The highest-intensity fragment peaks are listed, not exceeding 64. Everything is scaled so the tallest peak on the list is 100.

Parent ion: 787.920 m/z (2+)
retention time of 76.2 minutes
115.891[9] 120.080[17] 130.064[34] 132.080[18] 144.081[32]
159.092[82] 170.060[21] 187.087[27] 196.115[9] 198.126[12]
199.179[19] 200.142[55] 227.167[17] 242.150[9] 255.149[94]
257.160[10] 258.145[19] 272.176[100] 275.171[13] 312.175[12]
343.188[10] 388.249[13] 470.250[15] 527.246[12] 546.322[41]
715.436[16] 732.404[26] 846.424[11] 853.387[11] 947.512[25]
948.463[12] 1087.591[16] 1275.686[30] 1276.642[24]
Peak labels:
* 159.092 = immonium W
* 242.150 = IQ internal
* 257.160 = y2-H2O
* 258.145 = y2-NH3
* 272.176 = a2
* 275.171 = y2
* 388.249 = y3
* 546.322 = y5
* 732.404 = y6
* 947.512 = y8
* 1275.686 = y12
Putative peptide: WLGGTLTNWGTIQK
Confidence: very likely
Also possible: none
PTMs: none; Formula: C73H111N19O20; Matched intensity: 42%; Bond coverage: 6 of 13; Taxon: Streptococcus pneumoniae

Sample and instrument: The study's record names Streptococcus pneumoniae TIGR4 and Streptococcus pneumoniae D39. Protein digestion was performed with trypsin. The instrument in this experiment was Q Exactive HF; ions were fragmented by HCD.